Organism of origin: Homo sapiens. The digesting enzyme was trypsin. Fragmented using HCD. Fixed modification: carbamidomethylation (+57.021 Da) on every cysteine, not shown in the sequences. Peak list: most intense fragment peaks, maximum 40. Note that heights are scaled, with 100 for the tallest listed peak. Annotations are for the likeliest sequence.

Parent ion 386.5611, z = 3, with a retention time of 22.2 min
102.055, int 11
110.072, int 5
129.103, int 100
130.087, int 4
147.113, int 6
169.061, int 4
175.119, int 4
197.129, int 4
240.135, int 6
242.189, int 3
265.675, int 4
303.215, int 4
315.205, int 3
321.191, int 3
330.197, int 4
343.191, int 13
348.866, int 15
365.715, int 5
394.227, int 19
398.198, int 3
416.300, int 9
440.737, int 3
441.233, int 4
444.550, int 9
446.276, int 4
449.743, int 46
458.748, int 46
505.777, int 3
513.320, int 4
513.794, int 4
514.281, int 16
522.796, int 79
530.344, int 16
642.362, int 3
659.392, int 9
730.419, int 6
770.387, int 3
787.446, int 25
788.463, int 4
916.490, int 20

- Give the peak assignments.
  y1 at 147.113; y2 at 303.215; y3 at 416.300; y4 at 530.344; y4++ at 265.675; y5 at 659.392; y5++ at 330.197; y6 at 730.419; y6++ at 365.715; y7 at 787.446; y7++ at 394.227; y8 at 916.490; y8++ at 458.748; y9++ at 522.796; y9+++ at 348.866; b2 at 242.189; y1-H2O at 129.103; y1-NH3 at 130.087; y4-NH3 at 513.320; y5-NH3 at 642.362; y5-H2O++ at 321.191; y8-H2O++ at 449.743; y9-H2O++ at 513.794; y9-NH3++ at 514.281; E immonium at 102.055

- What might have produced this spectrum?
  IKEGAENLRK
Match probability: 0.99